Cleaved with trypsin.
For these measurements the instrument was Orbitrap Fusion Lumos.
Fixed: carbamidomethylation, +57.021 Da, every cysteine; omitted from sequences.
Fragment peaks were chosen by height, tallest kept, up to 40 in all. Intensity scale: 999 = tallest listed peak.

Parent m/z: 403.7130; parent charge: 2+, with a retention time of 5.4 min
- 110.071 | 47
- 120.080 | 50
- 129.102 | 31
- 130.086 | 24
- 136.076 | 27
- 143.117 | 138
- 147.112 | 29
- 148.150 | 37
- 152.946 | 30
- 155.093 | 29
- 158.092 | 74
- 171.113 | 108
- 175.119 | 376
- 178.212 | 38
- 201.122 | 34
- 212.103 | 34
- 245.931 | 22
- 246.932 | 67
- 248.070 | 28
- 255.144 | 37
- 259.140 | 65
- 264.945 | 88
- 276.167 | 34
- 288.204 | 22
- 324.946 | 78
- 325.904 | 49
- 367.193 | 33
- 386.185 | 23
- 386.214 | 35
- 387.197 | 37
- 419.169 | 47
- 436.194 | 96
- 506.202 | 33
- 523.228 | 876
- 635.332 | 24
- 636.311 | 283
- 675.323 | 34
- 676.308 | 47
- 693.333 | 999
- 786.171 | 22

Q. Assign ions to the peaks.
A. [(175.119, "y_1"), (276.167, "y_2"), (436.194, "y_3"), (523.228, "y_4"), (636.311, "y_5"), (693.333, "y_6"), (171.113, "b_2"), (158.092, "y_1-17"), (259.140, "y_2-17"), (419.169, "y_3-17"), (506.202, "y_4-17"), (675.323, "y_6-18"), (676.308, "y_6-17"), (143.117, "a_2"), (201.122, "int IS"), (248.070, "int SC")]

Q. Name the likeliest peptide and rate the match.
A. LGISCTR [99%]

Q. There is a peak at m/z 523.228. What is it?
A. The peak at m/z 523.228 is y_4: the last 4 residues (SCTR), charge 1+.